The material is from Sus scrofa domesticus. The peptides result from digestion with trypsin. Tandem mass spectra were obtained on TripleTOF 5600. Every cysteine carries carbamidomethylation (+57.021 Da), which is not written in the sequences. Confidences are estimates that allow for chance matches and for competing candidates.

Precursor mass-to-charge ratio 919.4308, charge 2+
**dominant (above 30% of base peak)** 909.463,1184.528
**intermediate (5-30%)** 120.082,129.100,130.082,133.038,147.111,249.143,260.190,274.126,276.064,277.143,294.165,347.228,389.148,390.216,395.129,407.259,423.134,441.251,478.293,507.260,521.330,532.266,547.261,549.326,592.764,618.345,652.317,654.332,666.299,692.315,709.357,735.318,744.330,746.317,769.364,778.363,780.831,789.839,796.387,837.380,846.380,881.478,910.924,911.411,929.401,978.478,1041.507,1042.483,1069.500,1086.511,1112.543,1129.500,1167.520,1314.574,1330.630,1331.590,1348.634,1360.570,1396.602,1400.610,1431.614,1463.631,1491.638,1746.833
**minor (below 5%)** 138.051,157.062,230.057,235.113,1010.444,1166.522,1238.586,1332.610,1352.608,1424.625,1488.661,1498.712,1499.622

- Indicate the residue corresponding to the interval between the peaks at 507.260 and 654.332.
  Delta = 147.072; match: phenylalanine (F) (residue mass 147.068).

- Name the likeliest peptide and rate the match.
  1. RHLAACSLCDFCSLK	confident, 99%

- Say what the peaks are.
  120.08: F immonium, 147.11: y1, 276.06: int CD, 277.14: b2-NH3, 294.17: b2, 347.23: y3, 389.15: int LCD, 407.26: b3, 423.13: int CDF, 478.29: b4, 507.26: y4, 521.33: a5, 549.33: b5, 592.76: b10 2+, 654.33: y5, 666.30: b11 2+, 709.36: b6, 746.32: b12 2+, 769.36: y6, 778.36: b7-H2O, 780.83: b13-H2O 2+, 789.84: b13 2+, 796.39: b7, 837.38: b14-H2O 2+, 846.38: b14 2+, 881.48: a8, 909.46: b8, 910.92: prec-NH3 2+, 929.40: y7, 1041.51: a9, 1042.48: y8, 1069.50: b9, 1129.50: y9, 1166.52: b10-H2O, 1167.52: b10-NH3, 1184.53: b10, 1314.57: b11-NH3, 1331.59: b11, 1360.57: y11, 1431.61: y12, 1463.63: a12, 1491.64: b12